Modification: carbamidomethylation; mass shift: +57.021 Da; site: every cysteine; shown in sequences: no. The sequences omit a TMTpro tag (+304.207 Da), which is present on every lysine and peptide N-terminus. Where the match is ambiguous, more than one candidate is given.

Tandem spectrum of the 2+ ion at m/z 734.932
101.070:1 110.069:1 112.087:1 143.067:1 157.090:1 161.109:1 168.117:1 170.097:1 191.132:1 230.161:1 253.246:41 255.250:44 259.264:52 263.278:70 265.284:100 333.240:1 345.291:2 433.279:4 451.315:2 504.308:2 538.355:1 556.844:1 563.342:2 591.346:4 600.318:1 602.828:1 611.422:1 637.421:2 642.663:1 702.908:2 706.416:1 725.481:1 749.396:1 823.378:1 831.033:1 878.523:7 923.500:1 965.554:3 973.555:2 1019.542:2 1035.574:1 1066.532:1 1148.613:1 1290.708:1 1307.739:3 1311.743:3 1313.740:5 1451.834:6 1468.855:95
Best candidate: QASPGSVSK 90%
Chemical formula: C51[13C]14H111N13[15N]4O20; Explained intensity: 25%; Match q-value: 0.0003; Observed mass: 1467.849 Da
Peak identities: y1 = 451.315; y2 = 538.355; y3 = 637.421; y6 = 878.523; y7 = 965.554; b1 = 433.279; b2 = 504.308; b3 = 591.346; a3 = 563.342; prec = 1468.855; imm. Q = 101.070

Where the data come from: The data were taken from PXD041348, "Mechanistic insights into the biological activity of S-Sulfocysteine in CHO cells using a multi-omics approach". Organism: Cricetulus griseus. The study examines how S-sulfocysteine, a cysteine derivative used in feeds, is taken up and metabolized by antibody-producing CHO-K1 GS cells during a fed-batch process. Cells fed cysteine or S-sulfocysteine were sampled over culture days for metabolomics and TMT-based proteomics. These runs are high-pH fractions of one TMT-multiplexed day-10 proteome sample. Sample conditions: run type: fraction series; strain: CHO-K1 GS; material: cells; extract: tryptic peptides, high pH reversed-phase fraction; fraction: fraction 3. enzyme=trypsin. Recorded on timsTOF Pro.